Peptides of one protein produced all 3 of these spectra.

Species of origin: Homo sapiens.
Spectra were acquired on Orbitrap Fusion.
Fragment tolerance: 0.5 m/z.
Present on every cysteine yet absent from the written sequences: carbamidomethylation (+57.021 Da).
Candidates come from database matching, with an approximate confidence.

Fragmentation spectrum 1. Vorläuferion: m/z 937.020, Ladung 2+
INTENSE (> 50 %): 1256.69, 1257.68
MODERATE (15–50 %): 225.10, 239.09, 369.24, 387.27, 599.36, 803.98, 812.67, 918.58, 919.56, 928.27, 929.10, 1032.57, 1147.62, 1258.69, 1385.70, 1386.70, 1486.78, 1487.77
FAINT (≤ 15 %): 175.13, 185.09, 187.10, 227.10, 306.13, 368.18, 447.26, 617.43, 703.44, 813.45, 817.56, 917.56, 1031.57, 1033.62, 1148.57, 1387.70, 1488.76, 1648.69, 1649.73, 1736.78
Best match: K(+8.01)IHTEPQLSAALEYVR(+10.01)
P(correct): 99%
Assignments: 185.09 is y1, 369.24 is b3-H2O, 387.27 is b3, 447.26 is y3, 599.36 is b5-H2O, 617.43 is b5, 812.67 is y14++, 918.58 is y8, 928.27 is prec-H2O++, 1031.57 is y9, 1256.69 is y11, 1257.68 is y11 13C, 1385.70 is y12, 1386.70 is y12 13C, 1486.78 is y13, 1736.78 is y15

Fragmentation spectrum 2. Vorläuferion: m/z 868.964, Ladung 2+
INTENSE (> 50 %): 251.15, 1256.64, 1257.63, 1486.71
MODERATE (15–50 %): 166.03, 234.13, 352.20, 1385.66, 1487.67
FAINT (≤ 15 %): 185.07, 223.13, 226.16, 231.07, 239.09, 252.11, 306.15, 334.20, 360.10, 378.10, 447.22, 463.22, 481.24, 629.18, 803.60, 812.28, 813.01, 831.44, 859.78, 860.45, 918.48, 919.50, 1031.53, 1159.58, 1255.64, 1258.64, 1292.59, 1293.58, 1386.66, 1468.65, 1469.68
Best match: IHTEPQLSAALEYVR(+10.01)
P(correct): 99%
Assignments: 185.07 is y1, 223.13 is a2, 234.13 is b2-NH3, 251.15 is b2, 334.20 is b3-H2O, 352.20 is b3, 447.22 is y3, 463.22 is b4-H2O, 481.24 is b4, 803.60 is y14-H2O++, 812.28 is y14++, 831.44 is y7, 859.78 is prec-H2O++, 918.48 is y8, 919.50 is y8 13C, 1031.53 is y9, 1159.58 is y10, 1256.64 is y11, 1257.63 is y11 13C, 1385.66 is y12, 1386.66 is y12 13C, 1468.65 is y13-H2O, 1486.71 is y13, 1487.67 is y13 13C

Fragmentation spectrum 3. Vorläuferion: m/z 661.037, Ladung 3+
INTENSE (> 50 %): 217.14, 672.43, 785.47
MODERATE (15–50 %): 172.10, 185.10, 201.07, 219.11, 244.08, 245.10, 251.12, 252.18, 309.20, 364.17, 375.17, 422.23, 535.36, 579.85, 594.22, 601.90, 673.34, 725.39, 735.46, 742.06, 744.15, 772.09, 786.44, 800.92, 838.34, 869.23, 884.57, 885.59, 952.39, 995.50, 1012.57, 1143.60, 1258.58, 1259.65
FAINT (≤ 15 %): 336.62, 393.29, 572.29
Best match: MIK(+8.01)NEVDMQVLHLLGPK(+8.01)
P(correct): 99%
Assignments: 217.14 is a2, 252.18 is y2, 309.20 is y3, 336.62 is y6++, 364.17 is b3-NH3, 393.29 is y7++, 422.23 is y4, 535.36 is y5, 572.29 is y10++, 579.85 is y15+++, 672.43 is y6, 673.34 is y6 13C, 744.15 is y13++, 785.47 is y7, 786.44 is y7 13C, 800.92 is y14++, 838.34 is b7, 869.23 is y15++, 884.57 is y8, 952.39 is b8-NH3, 1012.57 is y9, 1143.60 is y10, 1258.58 is y11, 1259.65 is y11 13C

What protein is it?
Glutamine--tRNA ligase (QARS1, P47897).

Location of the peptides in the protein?
KIHTEPQLSAALEYVR (80-95), IHTEPQLSAALEYVR (81-95), MIKNEVDMQVLHLLGPK (164-180).

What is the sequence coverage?
Sequence coverage: 33/775 residues, 4%.